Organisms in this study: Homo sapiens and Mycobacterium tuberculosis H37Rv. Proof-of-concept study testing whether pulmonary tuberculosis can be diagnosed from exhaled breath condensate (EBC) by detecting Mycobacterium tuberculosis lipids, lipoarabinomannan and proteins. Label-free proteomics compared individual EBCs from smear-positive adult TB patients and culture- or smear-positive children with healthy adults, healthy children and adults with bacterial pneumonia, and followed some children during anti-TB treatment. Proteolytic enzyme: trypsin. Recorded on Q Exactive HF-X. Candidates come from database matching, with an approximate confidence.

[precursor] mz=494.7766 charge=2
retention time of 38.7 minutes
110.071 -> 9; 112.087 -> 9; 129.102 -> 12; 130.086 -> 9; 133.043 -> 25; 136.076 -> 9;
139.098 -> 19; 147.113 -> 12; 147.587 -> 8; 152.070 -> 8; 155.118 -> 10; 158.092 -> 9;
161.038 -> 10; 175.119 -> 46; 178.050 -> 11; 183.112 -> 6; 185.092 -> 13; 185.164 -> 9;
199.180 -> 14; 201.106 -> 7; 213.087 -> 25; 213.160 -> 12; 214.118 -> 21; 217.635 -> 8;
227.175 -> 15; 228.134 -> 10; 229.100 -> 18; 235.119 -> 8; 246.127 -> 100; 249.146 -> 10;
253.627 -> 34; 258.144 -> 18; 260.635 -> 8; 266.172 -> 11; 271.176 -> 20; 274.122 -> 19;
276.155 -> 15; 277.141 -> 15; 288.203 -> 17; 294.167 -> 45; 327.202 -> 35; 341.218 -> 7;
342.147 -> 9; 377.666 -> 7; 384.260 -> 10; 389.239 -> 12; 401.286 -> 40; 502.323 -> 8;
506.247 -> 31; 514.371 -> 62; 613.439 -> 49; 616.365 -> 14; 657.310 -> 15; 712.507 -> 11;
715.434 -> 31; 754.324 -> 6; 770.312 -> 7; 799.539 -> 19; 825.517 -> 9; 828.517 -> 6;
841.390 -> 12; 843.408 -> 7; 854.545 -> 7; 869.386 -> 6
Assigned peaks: 147.113 y1 | 276.155 y2 | 389.239 y3 | 502.323 y4 | 616.365 y5 | 715.434 y6 | 828.517 y7 | 274.122 b2 | 129.102 y1-H2O | 130.086 y1-NH3 | 258.144 y2-H2O | 133.043 a1 | 246.127 a2 | 327.202 internal LVN | 341.218 internal NLI
ID: C(cam)LVNLIEK
Chance of being right: 99%
Not ruled out: none found
Modifications: carbamidomethylation on C1
Theoretical neutral mass: 987.5423 Da
Cleavages seen: 7 of 7
Residues the ladder does not order: none